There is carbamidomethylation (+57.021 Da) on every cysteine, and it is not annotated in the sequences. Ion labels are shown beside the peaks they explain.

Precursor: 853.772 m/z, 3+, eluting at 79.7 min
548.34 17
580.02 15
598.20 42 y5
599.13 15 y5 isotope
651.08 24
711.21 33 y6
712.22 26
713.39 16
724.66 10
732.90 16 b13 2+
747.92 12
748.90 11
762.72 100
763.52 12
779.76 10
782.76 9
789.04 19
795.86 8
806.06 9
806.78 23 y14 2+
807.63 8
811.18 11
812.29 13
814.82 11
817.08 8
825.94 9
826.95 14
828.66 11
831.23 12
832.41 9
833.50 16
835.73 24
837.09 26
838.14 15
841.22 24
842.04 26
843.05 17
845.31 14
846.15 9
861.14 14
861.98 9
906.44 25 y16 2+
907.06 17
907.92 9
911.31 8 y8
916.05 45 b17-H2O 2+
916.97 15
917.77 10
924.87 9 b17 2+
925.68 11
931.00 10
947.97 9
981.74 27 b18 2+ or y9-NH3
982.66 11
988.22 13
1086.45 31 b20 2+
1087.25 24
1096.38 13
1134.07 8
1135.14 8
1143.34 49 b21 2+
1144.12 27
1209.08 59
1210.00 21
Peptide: WSACSGVLSWQDSPSTVLPIIQK [good]
Mods: only the fixed ones | Formula: C115H179N29O35S | Calculated monoisotopic mass: 2558.2839 Da | Bond coverage: 8 of 22 | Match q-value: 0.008 | Observed mass: 2558.294 Da | Order taken from the database: W1-V7, L8-S9, W10-S13, P14-S15, T16-V17, P19-I20, Q22-K23

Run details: Digestion enzyme: trypsin. Ion dissociation was performed by CID. MS2 resolution: low (0.5 m/z tolerance).